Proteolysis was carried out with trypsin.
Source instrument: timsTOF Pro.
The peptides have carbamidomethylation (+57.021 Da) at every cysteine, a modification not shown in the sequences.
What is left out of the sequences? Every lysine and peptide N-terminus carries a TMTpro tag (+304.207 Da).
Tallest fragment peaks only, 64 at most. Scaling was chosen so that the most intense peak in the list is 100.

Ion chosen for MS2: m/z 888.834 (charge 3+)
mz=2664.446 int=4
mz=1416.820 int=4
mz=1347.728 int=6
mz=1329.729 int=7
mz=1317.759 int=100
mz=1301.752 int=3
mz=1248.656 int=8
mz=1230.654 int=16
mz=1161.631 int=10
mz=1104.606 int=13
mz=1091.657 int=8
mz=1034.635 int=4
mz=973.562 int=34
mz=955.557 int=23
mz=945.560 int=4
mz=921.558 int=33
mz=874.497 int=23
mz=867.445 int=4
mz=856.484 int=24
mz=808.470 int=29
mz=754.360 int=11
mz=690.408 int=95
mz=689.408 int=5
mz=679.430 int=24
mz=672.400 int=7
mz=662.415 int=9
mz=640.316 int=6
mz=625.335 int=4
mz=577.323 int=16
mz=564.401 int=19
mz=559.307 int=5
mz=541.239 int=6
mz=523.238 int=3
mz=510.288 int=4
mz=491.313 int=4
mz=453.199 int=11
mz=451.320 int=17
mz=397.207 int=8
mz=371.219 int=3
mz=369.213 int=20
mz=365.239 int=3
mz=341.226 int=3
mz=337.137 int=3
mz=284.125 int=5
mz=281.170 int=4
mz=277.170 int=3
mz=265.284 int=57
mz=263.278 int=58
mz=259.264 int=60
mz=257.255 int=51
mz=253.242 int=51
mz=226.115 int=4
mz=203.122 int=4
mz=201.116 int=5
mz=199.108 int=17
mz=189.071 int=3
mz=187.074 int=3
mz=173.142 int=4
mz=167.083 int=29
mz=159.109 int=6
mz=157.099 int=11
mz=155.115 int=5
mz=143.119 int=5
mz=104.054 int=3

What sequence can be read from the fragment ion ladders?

With m/z 888.834 and charge 3+, the precursor has a neutral mass of 2663.480 Da.

y series | from C-terminus | start H2O + H+ (19.018):
y1 451.320: +432.302 = K(+304.21)
y2 564.401: +113.081 = L/I
y3 679.430: +115.029 = D
y4 808.470: +129.040 = E
y5 921.558: +113.088 = L/I
y6 1034.635: +113.077 = L/I
y7 1091.657: +57.022 = G
y9 1317.759: +226.102 = perhaps E + P (order unknown)
y10 1416.820: +99.061 = V
Last y ion to MH+: 1247.67 = a stretch of undetermined residues

Take a proton (1.007) as the start and read the b series from the N-terminus:
b? 577.323: +576.316 = a stretch of undetermined residues
b? 690.408: +113.085 = L/I
b? 874.497: +184.089 = perhaps P + S (order unknown)
b? 973.562: +99.065 = V
b? 1104.606: +131.044 = M
b? 1161.631: +57.025 = G
b? 1248.656: +87.025 = S
b? 1347.728: +99.072 = V

Together the steps give [576.316]L[184.089]VMGSV[226.102]GLLEDLK, with each open stretch written as its mass. Mass does not tell L from I, so L stands for either.

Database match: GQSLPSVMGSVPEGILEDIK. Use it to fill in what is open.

- (+304.21)-GQS: calculated 576.319, observed 576.316
- PS: calculated 184.085, observed 184.089
- PE: calculated 226.095, observed 226.102
Total: 2663.470 Da calculated, 2663.480 Da from the precursor.

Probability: 99%
Matched peaks: 451.320 y1; 564.401 y2; 679.430 y3; 808.470 y4; 921.558 y5; 1034.635 y6; 1091.657 y7; 1317.759 y9; 1416.820 y10; 577.323 b3; 690.408 b4; 874.497 b6; 973.562 b7; 1104.606 b8; 1161.631 b9; 1248.656 b10; 1347.728 b11; 662.415 y3-NH3; 559.307 b3-H2O; 672.400 b4-H2O; 856.484 b6-H2O; 955.557 b7-H2O; 1230.654 b10-H2O; 1329.729 b11-H2O; 189.071 int(MG); 284.125 int(PEG); 397.207 int(PEGI); 510.288 int(PEGIL); 104.054 Imm-M